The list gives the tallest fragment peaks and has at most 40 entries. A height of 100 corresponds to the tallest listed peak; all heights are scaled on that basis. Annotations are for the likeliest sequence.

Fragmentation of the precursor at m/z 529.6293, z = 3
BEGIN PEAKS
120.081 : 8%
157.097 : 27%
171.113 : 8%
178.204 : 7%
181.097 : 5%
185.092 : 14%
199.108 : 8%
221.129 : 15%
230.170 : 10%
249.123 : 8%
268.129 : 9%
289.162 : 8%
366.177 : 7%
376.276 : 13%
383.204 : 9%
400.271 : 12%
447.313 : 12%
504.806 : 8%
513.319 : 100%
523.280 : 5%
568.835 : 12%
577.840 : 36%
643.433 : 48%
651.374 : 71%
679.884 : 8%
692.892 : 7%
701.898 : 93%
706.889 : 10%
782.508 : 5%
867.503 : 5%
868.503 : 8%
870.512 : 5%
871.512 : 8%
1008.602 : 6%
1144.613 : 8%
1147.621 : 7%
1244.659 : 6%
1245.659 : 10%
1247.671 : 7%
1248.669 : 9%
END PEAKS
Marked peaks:
513.319  y7++
701.898  y10++
651.374  y9++
643.433  y4
577.840  y8++
157.097  a2
221.129  int(TF-CO)
185.092  b2
376.276  y1
568.835  y8-H2O++
400.271  y5++
447.313  y2
230.170  intact tag
268.129  b3-H2O
383.204  int(PER)
171.113  int(VA)
120.081  immonium F
199.108  int(PT)
504.806  y7-NH3++
249.123  int(TF)
692.892  y10-H2O++
1008.602  y7-NH3
782.508  y5-NH3
181.097  int(PT-H2O)
Assignment: SPTFEPERPVAK[TMT6plex], 99%
Chemical formula: C69[13C]4H116N17[15N]O21; Calculated mass: 1585.8667 Da; Precursor error: -0.4 ppm; Backbone bonds with an ion: 8 of 11; Neutral mass: 1585.866 Da; Residues whose order the peaks leave open: S1-P2, P6-E7, P9-V10

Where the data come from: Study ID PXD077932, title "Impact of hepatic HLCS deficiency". Sampled organism(s): Mus musculus. Sample details: run type: fraction series; material: liver; genotype: Hlcs floxed; time: 24 h fasted; tmt mix: eGFP-injected control and iCre-injected Hlcs liver knockout; fraction: 12. The peptides come from proteins digested with trypsin. Instrument: Orbitrap Fusion Lumos, HCD.